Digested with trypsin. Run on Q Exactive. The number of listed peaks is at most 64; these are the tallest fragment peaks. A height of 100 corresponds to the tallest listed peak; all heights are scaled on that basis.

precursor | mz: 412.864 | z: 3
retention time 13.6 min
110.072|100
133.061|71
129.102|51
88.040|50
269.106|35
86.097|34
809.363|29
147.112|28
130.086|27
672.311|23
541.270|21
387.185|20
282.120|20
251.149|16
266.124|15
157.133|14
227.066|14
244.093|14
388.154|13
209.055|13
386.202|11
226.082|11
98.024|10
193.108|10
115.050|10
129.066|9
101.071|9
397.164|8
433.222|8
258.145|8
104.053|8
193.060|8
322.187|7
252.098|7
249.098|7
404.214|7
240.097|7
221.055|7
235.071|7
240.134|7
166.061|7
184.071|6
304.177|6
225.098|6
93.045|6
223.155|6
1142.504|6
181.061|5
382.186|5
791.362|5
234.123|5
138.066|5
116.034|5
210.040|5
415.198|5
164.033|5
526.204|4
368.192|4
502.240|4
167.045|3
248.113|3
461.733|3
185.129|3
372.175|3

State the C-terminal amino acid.
Lysine [K].

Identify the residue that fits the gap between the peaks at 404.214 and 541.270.
Observed difference: 137.056. Matching residue: histidine (H). Residue mass: 137.059.

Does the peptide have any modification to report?
No, none.

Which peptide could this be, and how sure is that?
1. DQALHMHQEK | 0.99

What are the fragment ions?
imm. L/I = 86.10, a1 = 88.04, imm. Q = 101.07, imm. M = 104.05, imm. H = 110.07, y1-18 = 129.10, y1-17 = 130.09, y1 = 147.11, int(AL-28) = 157.13, int(AL) = 185.13, int(LH-28) = 223.16, b2-18 = 226.08, b2-17 = 227.07, b2 = 244.09, int(LH) = 251.15, y2-18 = 258.15, int(HQ) = 266.12, int(HM) = 269.11, int(ALH) = 322.19, y3-18 = 386.20, y3-17 = 387.19, int(MHQ) = 397.16, y3 = 404.21, y7(2+) = 461.73, int(MHQE) = 526.20, y4 = 541.27, y5 = 672.31, y6-18 = 791.36, y6 = 809.36